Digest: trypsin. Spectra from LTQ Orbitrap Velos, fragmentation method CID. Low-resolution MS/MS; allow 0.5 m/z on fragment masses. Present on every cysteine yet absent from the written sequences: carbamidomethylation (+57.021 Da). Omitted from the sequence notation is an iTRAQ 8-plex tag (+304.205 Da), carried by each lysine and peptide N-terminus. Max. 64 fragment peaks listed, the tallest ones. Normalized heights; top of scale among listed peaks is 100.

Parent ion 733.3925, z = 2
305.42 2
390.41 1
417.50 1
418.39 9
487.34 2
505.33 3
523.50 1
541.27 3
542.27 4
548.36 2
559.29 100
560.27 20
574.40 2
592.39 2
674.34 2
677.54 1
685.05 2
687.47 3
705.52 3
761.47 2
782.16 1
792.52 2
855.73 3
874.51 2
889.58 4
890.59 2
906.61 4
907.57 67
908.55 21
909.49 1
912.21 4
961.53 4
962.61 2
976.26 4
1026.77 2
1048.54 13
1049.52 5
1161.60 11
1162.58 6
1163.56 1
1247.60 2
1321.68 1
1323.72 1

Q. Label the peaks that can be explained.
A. a1 at 390.41, b1 at 418.39, b2-H2O at 487.34, b2 at 505.33, y5-H2O at 541.27, y5-NH3 at 542.27, y5 at 559.29, y5 isotope at 560.27, b3-H2O at 574.40, b3 at 592.39, b4-H2O at 687.47, b4 at 705.52, y7 at 761.47, b5 at 792.52, b6-H2O at 889.58, b6-H2O isotope at 890.59, b6 at 907.57, b6 isotope at 908.55, y9 at 961.53, y9 isotope at 962.61, y10 at 1048.54, y10 isotope at 1049.52

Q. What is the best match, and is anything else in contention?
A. LSSLSDPASER (high, 99%)

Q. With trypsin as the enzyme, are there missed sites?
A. No.